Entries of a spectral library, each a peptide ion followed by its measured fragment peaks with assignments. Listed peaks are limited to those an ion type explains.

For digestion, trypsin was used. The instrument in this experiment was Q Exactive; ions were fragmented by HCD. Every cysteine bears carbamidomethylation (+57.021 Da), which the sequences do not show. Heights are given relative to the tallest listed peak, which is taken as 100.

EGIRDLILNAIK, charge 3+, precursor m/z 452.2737
102.055[6] = a1
129.103[13] = y1-18
130.087[11] = y1-17
147.113[24] = y1
158.093[4] = int. NA-28
186.087[10] = int. NA
228.135[21] = int. LN
260.198[16] = y2
277.141[12] = b5-18(2+)
282.145[5] = b3-18
299.172[52] = int. LNA
331.234[10] = y3
384.260[5] = y7-17(2+)
412.258[10] = int. ILNA
428.251[7] = y4-17
438.244[10] = b4-18
445.279[26] = y4
553.274[100] = b5-18
558.362[64] = y5
571.283[8] = b5
666.359[64] = b6-18
671.445[14] = y6
684.369[15] = b6
779.447[19] = b7-18
797.450[5] = b7
Estimated probability: 99%